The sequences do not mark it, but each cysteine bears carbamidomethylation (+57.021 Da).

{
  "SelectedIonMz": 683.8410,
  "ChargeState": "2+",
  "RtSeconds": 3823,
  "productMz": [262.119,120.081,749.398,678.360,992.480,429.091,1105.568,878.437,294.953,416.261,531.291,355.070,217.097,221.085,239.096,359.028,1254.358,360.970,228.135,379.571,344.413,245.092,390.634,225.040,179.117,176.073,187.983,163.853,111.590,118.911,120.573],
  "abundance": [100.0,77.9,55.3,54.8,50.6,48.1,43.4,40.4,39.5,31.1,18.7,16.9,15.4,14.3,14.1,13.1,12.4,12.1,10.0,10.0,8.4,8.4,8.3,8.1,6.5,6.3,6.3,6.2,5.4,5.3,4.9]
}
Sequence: FNLNEAFDQLR
Probability correct: 0.99
Theoretical neutral mass: 1365.6677 Da | Protein: Fer3-like protein (FERD3L, Q96RJ6) | Protein positions: 115-125 | Stretches of unproven order: F1-N2, Q9-R11
Marked peaks: 120.081 imm. F | 228.135 int. NL | 245.092 b2-NH3 | 262.119 b2 | 416.261 y3 | 531.291 y4 | 678.360 y5 | 749.398 y6 | 878.437 y7 | 992.480 y8 | 1105.568 y9

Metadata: This sample is of Homo sapiens origin. Fragment ions were generated by HCD.